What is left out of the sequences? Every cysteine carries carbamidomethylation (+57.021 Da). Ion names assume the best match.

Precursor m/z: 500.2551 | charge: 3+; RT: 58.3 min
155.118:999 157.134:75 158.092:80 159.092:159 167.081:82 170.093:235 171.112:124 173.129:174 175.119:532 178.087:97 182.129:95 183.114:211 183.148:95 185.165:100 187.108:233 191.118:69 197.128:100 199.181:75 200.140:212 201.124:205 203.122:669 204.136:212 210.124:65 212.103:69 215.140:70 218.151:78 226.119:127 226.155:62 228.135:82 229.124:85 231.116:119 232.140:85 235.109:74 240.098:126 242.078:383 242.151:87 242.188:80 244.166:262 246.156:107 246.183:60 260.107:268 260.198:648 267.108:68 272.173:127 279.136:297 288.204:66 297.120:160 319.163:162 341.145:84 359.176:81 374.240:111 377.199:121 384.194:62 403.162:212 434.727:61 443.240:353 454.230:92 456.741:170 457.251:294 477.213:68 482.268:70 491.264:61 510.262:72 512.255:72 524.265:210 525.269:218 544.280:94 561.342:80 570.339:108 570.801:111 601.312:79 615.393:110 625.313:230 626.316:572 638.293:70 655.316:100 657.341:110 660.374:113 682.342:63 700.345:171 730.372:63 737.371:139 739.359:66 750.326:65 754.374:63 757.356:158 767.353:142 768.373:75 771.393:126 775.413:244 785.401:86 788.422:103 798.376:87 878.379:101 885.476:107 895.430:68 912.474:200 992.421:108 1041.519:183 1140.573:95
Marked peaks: 203.12: a2, 231.12: b2, 242.19: y2-H2O, 260.20: y2, 359.18: b3, 374.24: y3, 456.74: y7++, 512.26: y8-H2O++, 570.80: y9++, 626.32: y10-NH3++, 700.35: y11++, 775.41: y6, 912.47: y7, 1041.52: y8, 1140.57: y9
Proposed sequence: VMQVEHCLQNLK 0.99
PTMs: only the fixed ones; Calculated monoisotopic mass: 1497.7432 Da; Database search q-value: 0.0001; Order not shown by the fragments: C7-Q9, L11-K12

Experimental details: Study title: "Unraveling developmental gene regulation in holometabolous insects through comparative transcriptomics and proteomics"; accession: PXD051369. The sample was taken from Bombyx mori. Conditions of this sample: material: whole animal; time: pupa, day 3 post-pupation; stage: pupa. The sample was digested using trypsin. Instrument: Orbitrap Exploris 480; fragmentation: HCD.